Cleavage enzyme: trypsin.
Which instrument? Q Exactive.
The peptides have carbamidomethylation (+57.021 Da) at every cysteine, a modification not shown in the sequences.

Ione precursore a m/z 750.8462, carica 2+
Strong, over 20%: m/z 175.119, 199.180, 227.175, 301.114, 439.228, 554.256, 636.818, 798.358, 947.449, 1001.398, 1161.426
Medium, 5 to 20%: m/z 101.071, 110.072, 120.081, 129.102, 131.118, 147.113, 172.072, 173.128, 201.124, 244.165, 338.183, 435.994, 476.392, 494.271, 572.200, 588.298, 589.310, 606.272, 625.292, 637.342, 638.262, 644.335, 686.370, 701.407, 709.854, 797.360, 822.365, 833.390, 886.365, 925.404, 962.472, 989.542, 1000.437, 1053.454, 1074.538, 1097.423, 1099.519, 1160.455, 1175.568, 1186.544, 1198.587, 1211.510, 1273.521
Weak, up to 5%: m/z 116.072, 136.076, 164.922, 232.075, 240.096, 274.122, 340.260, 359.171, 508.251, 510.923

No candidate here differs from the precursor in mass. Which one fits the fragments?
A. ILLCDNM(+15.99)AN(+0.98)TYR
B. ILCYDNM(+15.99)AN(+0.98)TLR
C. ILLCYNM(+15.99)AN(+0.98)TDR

Best fit: A
Series b and y, matched ions: 10 for A, 2 for B and 5 for C.

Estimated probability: 0.99
Assigned peaks:
  136.076 Imm-Y
  175.119 y1
  199.180 a2
  227.175 b2
  274.122 int LC
  338.183 y2
  340.260 b3
  439.228 y3
  554.256 y4
  625.292 y5
  886.365 y7
  1001.398 y8
  1097.423 y9-CH4SO
  1161.426 y9